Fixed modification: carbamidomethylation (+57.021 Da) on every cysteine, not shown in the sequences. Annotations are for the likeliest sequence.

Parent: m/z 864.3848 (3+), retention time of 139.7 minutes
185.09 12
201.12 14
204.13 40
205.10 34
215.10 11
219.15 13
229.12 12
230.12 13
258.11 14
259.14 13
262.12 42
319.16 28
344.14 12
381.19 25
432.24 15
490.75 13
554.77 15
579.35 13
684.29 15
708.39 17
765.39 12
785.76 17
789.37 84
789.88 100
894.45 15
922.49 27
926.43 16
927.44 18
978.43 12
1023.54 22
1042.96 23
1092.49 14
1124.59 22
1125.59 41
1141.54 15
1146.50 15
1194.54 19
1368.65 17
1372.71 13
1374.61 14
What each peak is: 204.13 -> y2, 205.10 -> b2, 262.12 -> b3, 319.16 -> y3, 432.24 -> y4, 684.29 -> internal-PRDAED, 789.37 -> y14²⁺, 789.88 -> y14²⁺ isotope, 894.45 -> y8
Proposed sequence: GFGFVEFDDPRDAEDAVYELDGK (prob. 90%)
Molecular formula: C116H163N27O41
Calculated mass: 2590.1500 Da
Intensity explained: 42%
Taxon: Sparus aurata
Neutral mass: 2590.133 Da

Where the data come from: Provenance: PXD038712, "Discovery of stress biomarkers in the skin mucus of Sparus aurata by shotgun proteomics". The sample is from Sparus aurata. Conditions of this sample: material: skin mucus; treatment: hypoxia. Proteolytic enzyme: trypsin. The spectra were recorded on Q Exactive.